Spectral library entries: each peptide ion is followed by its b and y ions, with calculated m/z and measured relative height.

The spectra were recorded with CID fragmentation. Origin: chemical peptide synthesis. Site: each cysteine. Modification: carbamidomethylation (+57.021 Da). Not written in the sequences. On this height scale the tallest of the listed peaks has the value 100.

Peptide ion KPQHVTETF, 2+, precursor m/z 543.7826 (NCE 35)
166.086=5% y1
226.155=7% b2
246.140=1% b4²⁺
267.134=18% y2
295.674=1% b5²⁺
346.198=3% b6²⁺
354.214=4% b3
396.177=3% y3
410.719=8% b7²⁺
431.209=4% y7²⁺
461.243=100% b8²⁺
479.735=3% y8²⁺
491.272=6% b4
497.224=7% y4
590.341=15% b5
596.293=1% y5
691.389=10% b6
733.352=1% y6
820.431=25% b7
861.410=2% y7
921.479=5% b8
958.463=3% y8

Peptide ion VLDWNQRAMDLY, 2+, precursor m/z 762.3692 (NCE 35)
213.160=1% b2
295.165=8% y2
328.187=5% b3
410.192=4% y3
448.718=1% y7²⁺
456.738=1% b7²⁺
492.257=3% b8²⁺
514.266=3% b4
541.233=3% y4
557.777=7% b9²⁺
612.270=3% y5
615.290=100% b10²⁺
628.309=4% b5
656.293=8% y10²⁺
671.832=82% b11²⁺
712.835=2% y11²⁺
768.371=6% y6
896.429=7% y7
912.469=11% b7
983.506=11% b8
1010.472=11% y8
1114.546=28% b9
1196.552=5% y9
1229.573=24% b10
1311.579=11% y10
1342.657=3% b11
1424.663=1% y11

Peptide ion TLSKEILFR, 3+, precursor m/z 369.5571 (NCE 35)
161.597=1% y2²⁺
175.119=1% y1
215.139=10% b2
218.139=2% y3²⁺
274.681=1% y4²⁺
280.158=1% b5²⁺
302.171=1% b3
322.187=13% y2
336.700=2% b6²⁺
339.203=1% y5²⁺
393.242=2% b7²⁺
403.250=1% y6²⁺
430.266=1% b4
435.271=8% y3
446.766=100% y7²⁺
466.776=1% b8²⁺
503.308=7% y8²⁺
548.355=1% y4
559.309=1% b5
672.393=2% b6
677.398=2% y5
785.477=1% b7
805.493=1% y6

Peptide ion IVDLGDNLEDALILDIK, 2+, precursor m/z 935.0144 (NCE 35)
260.197=1% y2
328.187=14% b3
375.224=29% y3
441.271=6% b4
488.308=70% y4
498.292=4% b5
515.295=2% y9²⁺
601.392=58% y5
613.319=7% b6
686.372=1% y12²⁺
714.476=27% y6
727.362=7% b7
771.425=26% y14²⁺
785.513=24% y7
828.938=37% y15²⁺
840.446=26% b8
878.472=8% y16²⁺
900.540=36% y8
969.489=10% b9
1029.583=100% y9
1084.516=9% b10
1142.667=28% y10
1155.553=13% b11
1256.710=35% y11
1268.637=28% b12
1371.737=29% y12
1381.721=42% b13
1428.758=83% y13
1494.805=23% b14
1541.842=16% y14
1609.832=15% b15
1656.869=18% y15
1722.916=5% b16

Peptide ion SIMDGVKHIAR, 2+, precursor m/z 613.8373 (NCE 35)
175.119=3% y1
201.123=9% b2
246.156=15% y2
312.701=3% y5²⁺
332.164=6% b3
359.240=15% y3
362.235=1% y6²⁺
366.191=1% b7²⁺
390.746=40% y7²⁺
447.191=11% b4
448.259=17% y8²⁺
491.263=2% b9²⁺
496.299=80% y4
504.212=3% b5
513.779=100% y9²⁺
570.321=14% y10²⁺
603.281=11% b6
624.394=43% y5
723.462=7% y6
731.376=3% b7
780.484=59% y7
868.435=1% b8
895.511=30% y8
981.519=28% b9
1026.551=27% y9
1052.556=16% b10

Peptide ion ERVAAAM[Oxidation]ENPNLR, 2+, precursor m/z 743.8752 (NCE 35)
286.151=4% b2
288.203=2% y2
385.219=2% b3
402.246=1% y3
445.213=1% y7²⁺
456.257=2% b4
480.732=1% y8²⁺
494.729=1% b9²⁺
499.299=15% y4
516.251=1% y9²⁺
527.294=4% b5
543.256=2% b10²⁺
598.331=4% b6
600.277=1% b11²⁺
601.303=1% y11²⁺
613.342=45% y5
656.819=3% b12²⁺
679.354=100% y12²⁺
745.366=1% b7
874.409=25% b8
889.420=4% y7
960.457=6% y8
988.452=13% b9
1031.494=6% y9
1085.504=1% b10
1102.531=7% y10
1199.547=4% b11
1201.599=9% y11
1312.631=6% b12
1357.700=1% y12